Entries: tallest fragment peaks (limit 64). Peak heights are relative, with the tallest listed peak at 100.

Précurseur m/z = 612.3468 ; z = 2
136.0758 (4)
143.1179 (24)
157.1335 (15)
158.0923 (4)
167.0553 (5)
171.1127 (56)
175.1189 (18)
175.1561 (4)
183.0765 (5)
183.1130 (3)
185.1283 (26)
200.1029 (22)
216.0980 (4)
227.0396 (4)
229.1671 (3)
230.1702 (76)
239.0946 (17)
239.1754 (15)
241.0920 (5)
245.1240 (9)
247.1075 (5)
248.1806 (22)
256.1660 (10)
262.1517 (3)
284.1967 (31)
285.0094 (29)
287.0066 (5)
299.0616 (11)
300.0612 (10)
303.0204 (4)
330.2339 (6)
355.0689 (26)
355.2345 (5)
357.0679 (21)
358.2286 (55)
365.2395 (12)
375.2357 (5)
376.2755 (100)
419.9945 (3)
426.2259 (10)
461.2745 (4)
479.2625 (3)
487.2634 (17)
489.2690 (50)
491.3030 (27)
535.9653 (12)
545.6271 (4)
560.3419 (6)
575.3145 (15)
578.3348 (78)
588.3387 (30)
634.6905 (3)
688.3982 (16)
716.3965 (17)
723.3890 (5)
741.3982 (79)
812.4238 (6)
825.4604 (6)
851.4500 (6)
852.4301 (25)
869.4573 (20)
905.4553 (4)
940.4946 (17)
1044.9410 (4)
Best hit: VALAQYSDK[+229.1629]
P(correct): 0.99
Error: +2.5 ppm; Intensity explained: 56%; Cleavages seen: 7 of 8; From protein: Collagen alpha-6(VI) chain (COL6A6, A6NMZ7); Location: 66-74; Organism: Homo sapiens; Measured neutral mass: 1222.679 Da; Order not shown by the fragments: V1-A2
Annotation: imm Y at 136.0758; a2 at 143.1179; internal AL-CO at 157.1335; b2 at 171.1127; internal AL at 185.1283; internal AQ at 200.1029; whole tag at 230.1702; internal ALA at 256.1660; b3 at 284.1967; b4 at 355.2345; y1 at 376.2755; y5-H2O²⁺ at 426.2259; y2 at 491.3030; y3 at 578.3348; y4-H2O at 723.3890; y4 at 741.3982; y5-H2O at 851.4500; y5-NH3 at 852.4301; y5 at 869.4573; y6 at 940.4946

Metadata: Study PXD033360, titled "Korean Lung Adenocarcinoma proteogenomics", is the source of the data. The sample derives from Homo sapiens. Recorded for this sample: material: lung tissue; clinical group: never-smoker lung adenocarcinoma without EGFR or ALK alteration; extract: tryptic peptides, high-pH reversed-phase fraction, global proteome; fraction: 5. The protein sample was treated with trypsin for digestion. The instrument was Q Exactive, and the fragmentation method was HCD.